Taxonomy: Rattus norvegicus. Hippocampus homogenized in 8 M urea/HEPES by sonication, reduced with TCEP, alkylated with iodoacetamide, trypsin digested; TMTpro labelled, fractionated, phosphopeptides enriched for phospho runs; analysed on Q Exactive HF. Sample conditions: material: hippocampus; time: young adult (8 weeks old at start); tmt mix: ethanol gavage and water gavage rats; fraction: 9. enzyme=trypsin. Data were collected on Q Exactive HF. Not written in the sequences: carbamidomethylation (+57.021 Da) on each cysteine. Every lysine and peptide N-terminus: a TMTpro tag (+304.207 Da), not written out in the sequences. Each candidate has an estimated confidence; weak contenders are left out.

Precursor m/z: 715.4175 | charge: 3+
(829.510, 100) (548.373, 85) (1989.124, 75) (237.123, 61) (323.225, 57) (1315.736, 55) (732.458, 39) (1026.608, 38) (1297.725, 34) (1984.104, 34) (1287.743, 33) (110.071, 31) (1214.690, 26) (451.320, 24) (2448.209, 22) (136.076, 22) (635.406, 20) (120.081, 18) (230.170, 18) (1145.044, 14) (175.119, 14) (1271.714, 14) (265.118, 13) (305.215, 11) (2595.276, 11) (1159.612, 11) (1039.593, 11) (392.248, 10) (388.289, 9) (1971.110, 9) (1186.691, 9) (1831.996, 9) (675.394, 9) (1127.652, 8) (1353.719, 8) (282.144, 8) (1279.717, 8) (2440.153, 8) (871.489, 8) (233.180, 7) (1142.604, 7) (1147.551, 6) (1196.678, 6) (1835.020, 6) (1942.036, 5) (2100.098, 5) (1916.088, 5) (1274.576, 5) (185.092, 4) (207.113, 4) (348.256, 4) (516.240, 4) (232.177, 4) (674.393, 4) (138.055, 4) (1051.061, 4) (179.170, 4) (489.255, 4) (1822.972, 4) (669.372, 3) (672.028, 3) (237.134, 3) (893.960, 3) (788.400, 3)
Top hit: SKSDTSTPPSPK
Assignment confidence: 0.99
Explained intensity: 46%; From protein: Calnexin (Canx, P35565); Protein's organism: Rattus norvegicus; Observed mass: 2143.231 Da
Assignments:
- int PS, 185.092
- int PPS, 282.144
- intact tag, 305.215
- b1, 392.248
- y1, 451.320
- y2, 548.373
- y3, 635.406
- y4, 732.458
- y5, 829.510
- b4, 1026.608
- b5, 1127.652
- a6, 1186.691
- b6-H2O, 1196.678
- b6, 1214.690
- a7, 1287.743
- b7-H2O, 1297.725
- b7, 1315.736